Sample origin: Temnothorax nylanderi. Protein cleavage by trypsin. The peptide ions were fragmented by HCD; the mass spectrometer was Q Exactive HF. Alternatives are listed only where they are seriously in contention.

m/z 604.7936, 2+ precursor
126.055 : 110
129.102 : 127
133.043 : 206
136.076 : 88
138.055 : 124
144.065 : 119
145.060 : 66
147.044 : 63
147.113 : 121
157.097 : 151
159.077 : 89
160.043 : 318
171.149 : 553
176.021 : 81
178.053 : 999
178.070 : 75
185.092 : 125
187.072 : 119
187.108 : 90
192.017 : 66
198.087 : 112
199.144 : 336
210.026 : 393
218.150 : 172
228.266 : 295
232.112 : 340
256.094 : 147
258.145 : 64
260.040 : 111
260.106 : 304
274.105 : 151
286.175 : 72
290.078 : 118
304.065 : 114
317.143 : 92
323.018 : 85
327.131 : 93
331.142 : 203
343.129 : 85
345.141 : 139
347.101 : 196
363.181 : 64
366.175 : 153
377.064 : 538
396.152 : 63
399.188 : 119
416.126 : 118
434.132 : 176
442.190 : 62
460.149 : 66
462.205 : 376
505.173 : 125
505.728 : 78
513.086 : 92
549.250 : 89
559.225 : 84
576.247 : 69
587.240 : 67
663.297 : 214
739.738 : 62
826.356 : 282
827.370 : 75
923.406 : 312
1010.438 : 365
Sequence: VVSPYNSEDAK - 0.99
Mods: none
Formula: C52H81N13O20
Calculated monoisotopic mass: 1207.5721 Da
Matched intensity: 29%
Bonds covered: 7 of 10
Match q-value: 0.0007
Residues whose order the peaks leave open: S7-D9
Fragment ions:
171.149	a2+
462.205	y8++
1010.438	y9+
199.144	b2+
923.406	y8+
826.356	y7+
663.297	y6+
218.150	y2+
129.102	y1-H2O+
147.113	y1+
549.250	y5+
136.076	imm. Y
505.728	y9++
286.175	b3+